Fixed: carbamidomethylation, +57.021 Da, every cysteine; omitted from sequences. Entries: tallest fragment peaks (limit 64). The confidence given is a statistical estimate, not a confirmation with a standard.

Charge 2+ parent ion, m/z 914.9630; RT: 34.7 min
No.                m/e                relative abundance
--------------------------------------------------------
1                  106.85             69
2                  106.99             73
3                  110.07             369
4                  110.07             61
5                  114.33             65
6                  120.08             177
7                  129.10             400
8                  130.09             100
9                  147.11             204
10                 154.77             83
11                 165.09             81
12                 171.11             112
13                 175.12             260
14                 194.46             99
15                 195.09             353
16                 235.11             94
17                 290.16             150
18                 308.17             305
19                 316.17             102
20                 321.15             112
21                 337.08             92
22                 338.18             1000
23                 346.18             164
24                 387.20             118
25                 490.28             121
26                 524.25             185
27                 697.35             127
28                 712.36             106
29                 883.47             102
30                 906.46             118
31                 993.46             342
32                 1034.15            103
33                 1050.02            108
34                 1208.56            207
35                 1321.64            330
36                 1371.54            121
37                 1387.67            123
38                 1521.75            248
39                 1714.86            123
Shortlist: {"HGITVLNTPGTVDADYR": "99%"}
Calculated mass: 1827.9115 Da
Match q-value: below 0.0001
Residues whose order the peaks leave open: H1-G2, T4-V5, N7-T8, P9-D13, A14-D15
Peak identities: y1 = 175.12; y2 = 338.18; y4 = 524.25; y9 = 993.46; y11 = 1208.56; y12 = 1321.64; y14 = 1521.75; b2 = 195.09; b3 = 308.17; y2-17 = 321.15; b3-18 = 290.16; b5-18 = 490.28; internal GI = 171.11; imm(H) = 110.07

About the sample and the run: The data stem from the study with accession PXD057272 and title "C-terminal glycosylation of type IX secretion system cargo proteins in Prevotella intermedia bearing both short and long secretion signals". Taxon: Prevotella intermedia ATCC 25611 = DSM 20706. Sample details: strain: ATCC 25611; medium: brain-heart infusion and tryptic soy broth with hemin, vitamin K and cysteine; time: 24 h growth. The digesting enzyme was trypsin. These spectra were measured on Orbitrap Fusion Lumos.